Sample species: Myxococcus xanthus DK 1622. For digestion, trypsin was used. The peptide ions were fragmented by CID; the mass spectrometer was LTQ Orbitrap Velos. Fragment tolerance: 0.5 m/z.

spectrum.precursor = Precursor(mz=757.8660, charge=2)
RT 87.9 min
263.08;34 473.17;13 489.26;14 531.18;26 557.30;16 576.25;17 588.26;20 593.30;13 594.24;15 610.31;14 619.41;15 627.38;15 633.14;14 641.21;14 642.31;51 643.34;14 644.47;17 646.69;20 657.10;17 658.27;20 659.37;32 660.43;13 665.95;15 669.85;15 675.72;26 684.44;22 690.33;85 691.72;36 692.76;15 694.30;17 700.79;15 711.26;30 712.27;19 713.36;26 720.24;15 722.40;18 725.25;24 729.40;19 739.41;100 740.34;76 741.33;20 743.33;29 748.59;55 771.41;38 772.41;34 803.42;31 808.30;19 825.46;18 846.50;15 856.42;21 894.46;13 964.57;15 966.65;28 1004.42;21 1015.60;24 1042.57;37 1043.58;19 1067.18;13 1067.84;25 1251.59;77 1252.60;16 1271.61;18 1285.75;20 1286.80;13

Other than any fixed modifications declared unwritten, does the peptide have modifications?
No modification to report.

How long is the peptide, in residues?
Residue count: 13.

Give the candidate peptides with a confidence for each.
NEGFTYLPDFGVR, secure, 99%

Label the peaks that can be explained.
{"690.33": "y6", "748.59": "parent-H2O++", "803.42": "y7", "966.65": "y8", "531.18": "b5-H2O", "1067.84": "y9", "808.30": "b7-NH3", "825.46": "b7", "1271.61": "y11", "694.30": "b6-H2O", "576.25": "y5-NH3", "593.30": "y5"}

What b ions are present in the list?
b7.

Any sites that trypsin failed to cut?
Missed cleavages: none.